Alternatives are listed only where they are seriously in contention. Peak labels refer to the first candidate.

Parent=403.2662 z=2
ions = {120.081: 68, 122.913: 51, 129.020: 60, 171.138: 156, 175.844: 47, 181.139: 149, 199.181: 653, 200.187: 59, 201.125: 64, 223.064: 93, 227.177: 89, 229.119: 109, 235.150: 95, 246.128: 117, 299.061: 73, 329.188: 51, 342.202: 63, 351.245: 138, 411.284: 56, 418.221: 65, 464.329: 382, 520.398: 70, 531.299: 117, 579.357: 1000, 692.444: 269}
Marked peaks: y1 +R[+6.0201] = 181.139, y3 +VA = 351.245, y4 +I = 464.329, y5 +D = 579.357, y6 +L = 692.444, b2 +LL = 227.177, b3 +D = 342.202, y2-NH3 = 235.150, a2 = 199.181, LD-CO internal = 201.125, LD internal = 229.119, a2 isotope = 200.187
Candidate: LLDIVAR[+6.0201] - firm
Mods: a heavy SILAC label on R7
Monoisotopic mass: 804.5165 Da
Intensity explained: 75%
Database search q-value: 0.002
Protein's organism: Homo sapiens
Neutral mass: 804.518 Da

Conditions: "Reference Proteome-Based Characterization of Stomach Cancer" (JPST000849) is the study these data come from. Derived from Homo sapiens. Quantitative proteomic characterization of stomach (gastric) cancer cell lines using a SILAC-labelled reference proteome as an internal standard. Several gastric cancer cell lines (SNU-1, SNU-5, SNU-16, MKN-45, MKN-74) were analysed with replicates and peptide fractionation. The sample: strain: MKN-74; material: cells; health: stomach cancer; fraction: fraction 7. Proteins were digested with trypsin. Instrument used: Q Exactive. Fragmentation used: HCD.